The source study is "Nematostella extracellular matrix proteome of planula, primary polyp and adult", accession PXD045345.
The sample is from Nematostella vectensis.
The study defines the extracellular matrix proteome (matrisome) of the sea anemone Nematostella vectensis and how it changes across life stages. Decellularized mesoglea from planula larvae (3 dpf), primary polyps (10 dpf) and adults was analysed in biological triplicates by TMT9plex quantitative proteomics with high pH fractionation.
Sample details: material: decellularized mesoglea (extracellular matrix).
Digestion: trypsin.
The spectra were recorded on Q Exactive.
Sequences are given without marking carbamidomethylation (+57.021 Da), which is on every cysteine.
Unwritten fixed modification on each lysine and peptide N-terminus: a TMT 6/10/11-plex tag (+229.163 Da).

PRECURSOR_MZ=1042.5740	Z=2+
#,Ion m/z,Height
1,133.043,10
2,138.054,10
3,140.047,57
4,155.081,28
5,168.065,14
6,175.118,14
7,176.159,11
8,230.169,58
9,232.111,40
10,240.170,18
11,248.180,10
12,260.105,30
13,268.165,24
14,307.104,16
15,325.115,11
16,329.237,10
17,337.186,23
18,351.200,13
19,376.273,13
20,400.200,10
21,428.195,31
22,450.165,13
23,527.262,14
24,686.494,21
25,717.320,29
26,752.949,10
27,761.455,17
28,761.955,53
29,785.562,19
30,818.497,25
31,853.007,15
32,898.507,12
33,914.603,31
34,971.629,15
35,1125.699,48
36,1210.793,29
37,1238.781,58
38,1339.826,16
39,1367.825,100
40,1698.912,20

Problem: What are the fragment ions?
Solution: 450.165 -> y4; 717.320 -> y7 +PGI; 329.237 -> b1 +V; 686.494 -> b2 +K; 785.562 -> b3 +V; 914.603 -> b4 +E; 971.629 -> b5 +G; 1125.699 -> b7 +PG; 1238.781 -> b8 +I; 1367.825 -> b9 +E; 761.455 -> b11(2+) +PG; 1210.793 -> a8; 1339.826 -> a9; 268.165 -> int(PGI); 428.195 -> int(PGIC); 527.262 -> int(PGICV); 133.043 -> C(cam) immonium; 230.169 -> intact tag

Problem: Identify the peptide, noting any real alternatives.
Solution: VKVEGPGIEPGICVGD (almost certain)